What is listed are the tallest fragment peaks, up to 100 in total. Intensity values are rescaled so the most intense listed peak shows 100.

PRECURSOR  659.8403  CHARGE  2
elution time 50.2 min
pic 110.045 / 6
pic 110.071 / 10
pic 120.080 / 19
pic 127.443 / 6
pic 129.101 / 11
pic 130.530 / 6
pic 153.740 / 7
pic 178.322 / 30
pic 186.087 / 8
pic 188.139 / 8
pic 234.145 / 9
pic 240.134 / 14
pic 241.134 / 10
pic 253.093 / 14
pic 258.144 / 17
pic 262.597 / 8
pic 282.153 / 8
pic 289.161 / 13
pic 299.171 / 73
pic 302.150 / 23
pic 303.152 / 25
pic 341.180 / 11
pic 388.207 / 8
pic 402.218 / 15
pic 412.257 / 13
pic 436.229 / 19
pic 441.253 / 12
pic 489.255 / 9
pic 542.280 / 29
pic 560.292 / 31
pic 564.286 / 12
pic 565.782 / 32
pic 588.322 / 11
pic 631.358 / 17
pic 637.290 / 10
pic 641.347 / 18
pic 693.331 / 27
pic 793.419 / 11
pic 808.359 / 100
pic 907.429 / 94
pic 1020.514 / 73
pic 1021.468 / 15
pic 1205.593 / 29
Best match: IGQLVDEQFGGR, very high
Modified residues: none
Precursor mass error: -1.3 ppm
Explained intensity: 56%
Backbone bonds with an ion: 8 of 11
Observed mass: 1317.666 Da
Annotation: y3 = 289.161, y4 = 436.229, y5 = 564.286, y6 = 693.331, y7 = 808.359, y8 = 907.429, y9 = 1020.514, y11 = 1205.593, b3 = 299.171, b4 = 412.257, y10-18^2 = 565.782, internal GQ = 186.087, immonium F = 120.080

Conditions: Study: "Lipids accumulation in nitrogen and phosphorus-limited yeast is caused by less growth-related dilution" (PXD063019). Organisms in this study: Yarrowia lipolytica and Rhodotorula toruloides. Sample details: strain: IFO0880; material: cells; method: label-free data-dependent acquisition, Orbitrap Fusion Lumos. The protease used was trypsin. Fragmentation type: HCD.